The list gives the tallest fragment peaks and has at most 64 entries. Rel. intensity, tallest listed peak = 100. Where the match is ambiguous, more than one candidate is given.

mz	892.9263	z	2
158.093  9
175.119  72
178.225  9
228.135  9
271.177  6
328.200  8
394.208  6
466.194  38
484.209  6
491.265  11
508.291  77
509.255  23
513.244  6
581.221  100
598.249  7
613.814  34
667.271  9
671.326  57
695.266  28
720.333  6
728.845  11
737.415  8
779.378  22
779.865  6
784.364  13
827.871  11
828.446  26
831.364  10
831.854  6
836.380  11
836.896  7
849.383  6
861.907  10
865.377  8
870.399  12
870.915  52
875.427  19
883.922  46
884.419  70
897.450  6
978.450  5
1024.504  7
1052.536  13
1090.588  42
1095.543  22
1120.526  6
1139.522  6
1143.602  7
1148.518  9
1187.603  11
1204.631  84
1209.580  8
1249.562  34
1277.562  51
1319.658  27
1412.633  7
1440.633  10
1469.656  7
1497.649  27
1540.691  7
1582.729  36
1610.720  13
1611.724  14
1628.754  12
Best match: INTDDNPTIAAEYGIR plus a sodium ion in place of a proton (+21.982 Da), site not determined [90%]
From protein: Thioredoxin (trxA, P50254)
Neutral mass: 1783.838 Da
Fragment annotation:
mz,ion
175.119,y1
508.291,y4
1090.588,y10
1204.631,y11
1319.658,y12
728.845,y13++
836.380,y15++
228.135,b2
466.194,b4
581.221,b5
695.266,b6
1148.518,b11
1277.562,b12
1440.633,b13
1497.649,b14
1610.720,b15
158.093,y1-NH3
271.177,y2-NH3
328.200,y3-NH3
491.265,y4-NH3
1187.603,y11-NH3
720.333,y13-NH3++
1540.691,y14-NH3
827.871,y15-NH3++
667.271,a6
1120.526,a11
1249.562,a12
1412.633,a13
1469.656,a14
1582.729,a15
883.922,parent-H2O++
884.419,parent-NH3++
1611.724,b15 13C

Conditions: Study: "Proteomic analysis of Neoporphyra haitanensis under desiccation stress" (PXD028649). The sample comes from Pyropia haitanensis. Sample conditions: material: thalli; treatment: desiccation to 5% relative water content. The digesting enzyme was trypsin. Spectra from Orbitrap Fusion Lumos, fragmentation method HCD.